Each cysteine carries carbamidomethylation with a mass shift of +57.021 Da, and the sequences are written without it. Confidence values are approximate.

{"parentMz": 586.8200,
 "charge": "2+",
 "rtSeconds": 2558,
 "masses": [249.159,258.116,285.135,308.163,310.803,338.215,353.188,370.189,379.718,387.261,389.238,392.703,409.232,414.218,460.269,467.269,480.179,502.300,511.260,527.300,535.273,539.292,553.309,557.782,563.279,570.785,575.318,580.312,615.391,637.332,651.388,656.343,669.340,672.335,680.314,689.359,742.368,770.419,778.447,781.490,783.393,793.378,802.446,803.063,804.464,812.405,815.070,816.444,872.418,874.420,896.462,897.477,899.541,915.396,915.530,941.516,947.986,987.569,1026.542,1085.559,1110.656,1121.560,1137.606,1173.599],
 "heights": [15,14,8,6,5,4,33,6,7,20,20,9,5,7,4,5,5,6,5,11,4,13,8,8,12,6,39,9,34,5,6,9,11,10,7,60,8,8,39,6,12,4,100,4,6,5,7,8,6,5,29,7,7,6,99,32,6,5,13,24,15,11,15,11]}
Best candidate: EQLLNWIEK 99%
Formula: C54H85N13O16
Matched intensity: 42%
Protein match: Haem-binding domain-containing protein (Fjoh_3068, A5FFD0)
Taxon: Flavobacterium johnsoniae
Assignments: 353.188: b3-H2O; 389.238: y3; 527.300: LLNW internal; 575.318: y4; 580.312: b5-H2O; 672.335: y5-NH3; 689.359: y5; 802.446: y6; 897.477: b7; 915.530: y7

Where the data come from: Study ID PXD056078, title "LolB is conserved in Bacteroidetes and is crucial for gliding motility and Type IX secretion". Sample origin: Flavobacterium johnsoniae. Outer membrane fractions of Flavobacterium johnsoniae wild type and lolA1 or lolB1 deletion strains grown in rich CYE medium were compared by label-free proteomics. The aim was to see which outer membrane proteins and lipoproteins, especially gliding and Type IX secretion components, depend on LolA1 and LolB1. Membranes pelleted by ultracentrifugation, inner membrane solubilized with N-lauroylsarcosine; FASP trypsin digestion; nanoElute2 60 min gradient, C18 25 cm column; timsTOF Pro PASEF; PEAKS label-free quantification. Protein cleavage by trypsin. Recorded on timsTOF Pro.